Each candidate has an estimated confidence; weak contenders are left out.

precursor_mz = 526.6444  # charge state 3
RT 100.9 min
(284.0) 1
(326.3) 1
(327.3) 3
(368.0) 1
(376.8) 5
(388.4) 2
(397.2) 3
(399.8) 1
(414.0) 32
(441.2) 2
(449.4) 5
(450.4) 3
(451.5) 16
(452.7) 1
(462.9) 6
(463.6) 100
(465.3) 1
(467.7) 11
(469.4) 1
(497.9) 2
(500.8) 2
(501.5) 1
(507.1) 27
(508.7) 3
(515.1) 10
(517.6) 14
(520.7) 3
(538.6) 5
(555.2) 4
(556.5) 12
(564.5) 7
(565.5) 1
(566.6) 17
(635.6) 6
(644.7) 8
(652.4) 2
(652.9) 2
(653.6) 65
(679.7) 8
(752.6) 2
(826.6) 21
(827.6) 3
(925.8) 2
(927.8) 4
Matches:
  [TMTpro]-FINFVSDK[TMTpro] - near certain, 99%
PTMs: a TMTpro tag on the N-terminus and a TMTpro tag on K8 | Explained intensity: 71% | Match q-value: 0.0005 | Protein match: Thioredoxin-related transmembrane protein 1 (Tmx1, Q8VBT0) | Taxon: Mus musculus | Measured neutral mass: 1576.911 Da | Cleavage: one end was not made by the enzyme | Order taken from the database: F1-N3
Ion assignments:
376.8 y4(2+)
414.0 b4(2+)
451.5 y1
452.7 y1 13C
463.6 b5(2+)
507.1 b6(2+)
566.6 y2
635.6 y3-H2O
653.6 y3
679.7 b3
752.6 y4
826.6 b4
827.6 b4 13C
925.8 b5

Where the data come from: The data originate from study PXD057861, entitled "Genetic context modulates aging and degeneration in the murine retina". The analysed material came from Mus musculus. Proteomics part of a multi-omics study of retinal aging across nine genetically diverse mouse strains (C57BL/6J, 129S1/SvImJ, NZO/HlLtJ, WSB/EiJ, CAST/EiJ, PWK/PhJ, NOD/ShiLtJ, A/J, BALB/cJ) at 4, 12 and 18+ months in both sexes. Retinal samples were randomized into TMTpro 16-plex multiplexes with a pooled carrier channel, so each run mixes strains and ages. Enzyme: trypsin. Instrument: Orbitrap Eclipse; fragmentation: CID. The fragment scans are low resolution (about ±0.5 m/z).